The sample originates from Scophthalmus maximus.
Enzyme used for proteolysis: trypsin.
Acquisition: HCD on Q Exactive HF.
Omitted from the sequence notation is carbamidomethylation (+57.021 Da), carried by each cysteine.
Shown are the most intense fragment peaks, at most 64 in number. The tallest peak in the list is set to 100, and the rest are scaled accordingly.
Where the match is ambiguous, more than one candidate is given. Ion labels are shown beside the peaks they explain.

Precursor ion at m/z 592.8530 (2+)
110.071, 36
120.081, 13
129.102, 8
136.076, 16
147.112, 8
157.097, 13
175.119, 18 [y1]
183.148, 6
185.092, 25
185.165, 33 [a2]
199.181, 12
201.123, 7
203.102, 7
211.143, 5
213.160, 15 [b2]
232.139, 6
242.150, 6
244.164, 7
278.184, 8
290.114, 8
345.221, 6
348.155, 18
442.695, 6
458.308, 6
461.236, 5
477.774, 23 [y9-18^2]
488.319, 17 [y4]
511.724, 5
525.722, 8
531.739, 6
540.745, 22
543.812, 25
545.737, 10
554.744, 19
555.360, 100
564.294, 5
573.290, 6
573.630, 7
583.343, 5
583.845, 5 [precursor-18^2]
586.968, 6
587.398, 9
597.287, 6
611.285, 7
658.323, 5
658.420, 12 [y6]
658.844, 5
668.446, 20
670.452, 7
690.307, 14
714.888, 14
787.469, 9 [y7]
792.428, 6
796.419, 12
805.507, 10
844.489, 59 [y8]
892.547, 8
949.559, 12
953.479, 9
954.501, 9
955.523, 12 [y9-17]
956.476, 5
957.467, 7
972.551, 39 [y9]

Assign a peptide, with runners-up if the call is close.
VLQGEAVSLLR - secure

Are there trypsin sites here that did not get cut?
No missed cleavages.

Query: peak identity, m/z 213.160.
m/z 213.160 is b2: the first 2 residues (VL), charge 1+.